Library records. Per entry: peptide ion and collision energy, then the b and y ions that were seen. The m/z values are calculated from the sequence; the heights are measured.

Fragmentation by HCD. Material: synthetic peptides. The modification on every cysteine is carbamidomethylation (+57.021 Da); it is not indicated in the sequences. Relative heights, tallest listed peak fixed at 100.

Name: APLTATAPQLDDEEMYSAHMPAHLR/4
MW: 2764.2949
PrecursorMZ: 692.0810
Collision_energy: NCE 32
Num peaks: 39
169.097 24 b2
175.119 48 y1
282.181 12 b3
288.203 22 y2
362.700 3 y6²⁺
383.229 16 b4
394.866 5 y10³⁺
425.262 13 y3
431.229 10 y7²⁺
454.266 2 b5
466.748 2 y8²⁺
496.299 6 y4
510.264 12 y9²⁺
555.314 24 b6
562.917 3 y14³⁺
591.795 24 y10²⁺
593.352 81 y5
626.351 100 b7
657.316 16 y11²⁺
681.640 5 y17³⁺
713.991 17 y18³⁺
721.837 10 y12²⁺
723.404 9 b8
724.392 37 y6
786.358 22 y13²⁺
843.872 31 y14²⁺
851.462 36 b9
861.451 21 y7
901.385 39 y15²⁺
932.488 24 y8
957.927 40 y16²⁺
964.546 3 b10
1019.520 15 y9
1021.957 8 y17²⁺
1070.483 9 y18²⁺
1079.573 4 b11
1156.525 37 y20²⁺
1182.584 3 y10
1194.600 4 b12

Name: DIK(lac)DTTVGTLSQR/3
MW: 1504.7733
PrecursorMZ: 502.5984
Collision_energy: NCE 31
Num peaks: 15
175.119 20 y1
229.118 6 b2
252.150 1 y4²⁺
303.178 2 y2
390.210 19 y3
429.234 10 b3
431.243 1 y8²⁺
503.294 100 y4
544.261 3 b4
604.341 9 y5
661.363 28 y6
666.338 1 b12²⁺
746.357 3 b6
760.431 5 y7
902.447 1 b8

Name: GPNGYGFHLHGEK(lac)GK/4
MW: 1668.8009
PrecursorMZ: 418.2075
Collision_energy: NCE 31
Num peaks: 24
147.113 29 y1
155.081 40 b2
204.134 11 y2
269.124 1 b3
295.661 1 y5²⁺
326.510 7 y8³⁺
364.190 9 y6²⁺
375.533 2 y9³⁺
394.540 14 y10³⁺
404.250 21 y3
420.732 10 y7²⁺
448.895 6 y11³⁺
467.902 5 y12³⁺
489.262 39 y8²⁺
533.293 7 y4
538.267 1 y14³⁺
562.796 12 y9²⁺
590.314 40 y5
591.307 100 y10²⁺
672.838 25 y11²⁺
701.349 12 y12²⁺
727.373 23 y6
762.355 2 b14²⁺
840.457 17 y7

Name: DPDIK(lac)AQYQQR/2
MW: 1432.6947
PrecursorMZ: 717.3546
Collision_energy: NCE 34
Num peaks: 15
175.119 38 y1
213.087 38 b2
303.178 6 y2
328.114 100 b3
431.236 9 y3
441.198 14 b4
594.299 23 y4
641.314 10 b5
712.351 3 b6
722.358 28 y5
793.395 92 y6
993.511 98 y7
1003.473 4 b8
1106.595 20 y8
1221.622 20 y9

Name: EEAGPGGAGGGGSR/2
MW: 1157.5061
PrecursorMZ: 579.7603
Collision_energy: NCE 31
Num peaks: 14
175.119 65 y1
259.092 27 b2
262.151 20 y2
330.130 22 b3
386.688 100 y10²⁺
415.199 28 y11²⁺
433.215 4 y5
490.237 50 y6
541.225 4 b6
618.295 81 y8
675.317 30 y9
772.370 49 y10
829.391 34 y11
900.428 31 y12

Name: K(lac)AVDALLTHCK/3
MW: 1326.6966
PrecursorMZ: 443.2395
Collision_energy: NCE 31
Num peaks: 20
147.113 16 y1
243.632 1 b4²⁺
272.160 100 b2
279.150 1 b5²⁺
307.143 1 y2
329.671 1 y5²⁺
335.692 1 b6²⁺
371.229 25 b3
392.234 1 b7²⁺
421.731 1 y7²⁺
444.202 21 y3
486.256 28 b4
511.287 2 b9²⁺
528.779 7 y9²⁺
557.293 59 b5
658.334 1 y5
670.377 25 b6
783.461 2 b7
884.509 1 b8
957.482 1 y8

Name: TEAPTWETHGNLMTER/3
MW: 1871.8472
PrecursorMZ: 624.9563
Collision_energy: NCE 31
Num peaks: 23
175.119 50 y1
231.098 100 b2
302.135 21 b3
405.209 10 y3
479.232 8 y8²⁺
500.235 1 b5
529.756 8 y9²⁺
536.250 10 y4
594.277 3 y10²⁺
649.334 3 y5
669.310 2 b12²⁺
687.317 30 y11²⁺
737.841 25 y12²⁺
763.377 3 y6
785.354 1 b14²⁺
786.367 49 y13²⁺
820.398 21 y7
821.886 35 y14²⁺
957.457 17 y8
1187.547 9 y10
1373.627 3 y11
1468.653 1 b13
1474.674 4 y12

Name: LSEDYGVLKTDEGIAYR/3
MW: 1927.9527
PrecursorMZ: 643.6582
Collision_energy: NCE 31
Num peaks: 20
175.119 100 y1
201.123 75 b2
261.655 3 y4²⁺
330.166 7 b3
409.219 21 y3
522.303 12 y4
526.772 4 y9²⁺
579.325 11 y5
583.314 18 y10²⁺
661.359 53 y12²⁺
665.278 1 b6
708.367 16 y6
742.891 25 y13²⁺
800.404 26 y14²⁺
823.394 22 y7
864.926 12 y15²⁺
908.442 61 y16²⁺
924.442 28 y8
1052.537 22 y9
1165.621 23 y10

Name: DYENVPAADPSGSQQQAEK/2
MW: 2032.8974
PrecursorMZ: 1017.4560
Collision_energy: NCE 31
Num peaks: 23
147.113 5 y1
276.155 1 y2
279.098 32 b2
347.193 4 y3
408.140 25 b3
475.251 2 y4
522.183 52 b4
530.257 3 y10²⁺
603.310 1 y5
621.251 48 b5
707.334 42 y14²⁺
756.868 1 y15²⁺
789.341 3 b7
860.378 7 b8
875.422 6 y8
962.454 7 y9
1059.506 72 y10
1174.533 17 y11
1216.512 1 b12
1245.571 7 y12
1316.608 3 y13
1413.661 100 y14
1512.729 1 y15

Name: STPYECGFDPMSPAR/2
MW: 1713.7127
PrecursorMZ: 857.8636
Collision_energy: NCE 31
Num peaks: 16
175.119 85 y1
189.087 21 b2
246.156 8 y2
343.209 32 y3
430.241 23 y4
633.766 9 y11²⁺
658.334 100 y6
763.824 41 y13²⁺
773.361 42 y7
814.348 7 y14²⁺
920.429 4 y8
977.451 26 y9
1137.482 45 y10
1266.524 17 y11
1372.518 4 b12
1526.640 12 y13

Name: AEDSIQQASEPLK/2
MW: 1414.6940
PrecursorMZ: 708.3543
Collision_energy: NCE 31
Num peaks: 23
147.113 55 y1
201.087 83 b2
260.197 9 y2
316.114 38 b3
357.250 100 y3
403.146 43 b4
450.743 2 y8²⁺
486.292 17 y4
516.230 10 b5
573.324 31 y5
608.314 2 y11²⁺
644.289 3 b6
644.361 68 y6
672.836 1 y12²⁺
772.347 8 b7
772.420 46 y7
843.384 4 b8
900.479 82 y8
930.416 2 b9
1013.563 28 y9
1059.459 3 b10
1100.595 15 y10
1215.622 30 y11

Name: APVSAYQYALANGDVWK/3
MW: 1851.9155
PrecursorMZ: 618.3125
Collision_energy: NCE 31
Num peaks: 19
147.113 100 y1
169.097 20 b2
333.192 22 y2
359.680 8 y6²⁺
426.235 29 b5
432.261 18 y3
547.287 16 y4
589.298 45 b6
604.309 6 y5
717.357 29 b7
718.352 48 y6
789.389 41 y7
842.920 7 y15²⁺
880.420 21 b8
891.446 4 y16²⁺
902.473 16 y8
951.457 4 b9
1064.541 15 b10
1136.573 6 y10